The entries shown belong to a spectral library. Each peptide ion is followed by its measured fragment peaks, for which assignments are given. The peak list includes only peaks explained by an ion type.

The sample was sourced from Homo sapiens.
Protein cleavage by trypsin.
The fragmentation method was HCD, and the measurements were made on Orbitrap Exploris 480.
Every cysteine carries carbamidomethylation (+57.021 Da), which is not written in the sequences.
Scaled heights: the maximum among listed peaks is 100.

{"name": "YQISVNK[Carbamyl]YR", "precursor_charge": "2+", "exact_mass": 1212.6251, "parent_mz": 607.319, "mzs": [136.075, 175.119, 201.123, 214.155, 242.149, 264.133, 275.102, 292.129, 338.182, 405.212, 474.229, 492.248, 509.281, 516.782, 623.324, 705.373, 722.395, 792.394, 809.424, 905.485, 922.509, 1033.539], "intensities": [79, 6, 2, 3, 2, 5, 18, 84, 5, 6, 2, 3, 3, 8, 21, 2, 16, 8, 84, 10, 100, 8], "assignment": ["Y immonium", "y1", "internal IS", "internal QI-CO", "internal QI", "a2", "b2-NH3", "b2", "y2", "b3", "b4-H2O", "b4", "y3", "y8-H2O++", "y4", "y5-NH3", "y5", "y6-NH3", "y6", "y7-NH3", "y7", "y8-NH3"]}
Assignment confidence: strong, 90%